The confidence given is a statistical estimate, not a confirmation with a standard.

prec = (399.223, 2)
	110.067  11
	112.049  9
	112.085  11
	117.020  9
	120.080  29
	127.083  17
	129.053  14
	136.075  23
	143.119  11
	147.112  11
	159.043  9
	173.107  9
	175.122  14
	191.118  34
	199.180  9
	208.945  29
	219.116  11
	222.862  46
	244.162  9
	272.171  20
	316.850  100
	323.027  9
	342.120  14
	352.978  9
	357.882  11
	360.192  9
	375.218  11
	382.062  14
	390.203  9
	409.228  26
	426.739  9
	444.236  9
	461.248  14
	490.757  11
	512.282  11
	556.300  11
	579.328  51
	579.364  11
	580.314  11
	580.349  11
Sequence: AFGIHPR (confidence 0.95)
Elemental formula: C37H56N12O8
Intensity explained: 27%
Precursor neutral mass: 796.431 Da
Residues the ladder does not order: A1-F2, G3-I4
Interpreted peaks: 579.328 is y5, 191.118 is a2, 120.080 is imm. F, 409.228 is y3, 272.171 is y2, 175.122 is y1, 219.116 is b2

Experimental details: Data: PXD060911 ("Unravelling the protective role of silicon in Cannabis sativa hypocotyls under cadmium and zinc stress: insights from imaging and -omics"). The sample under study is from Cannabis sativa. Recorded for this sample: material: hypocotyl; treatment: cadmium + silicon. Proteolysis was carried out with trypsin. The spectra come from TripleTOF 6600, and fragmentation was by CID.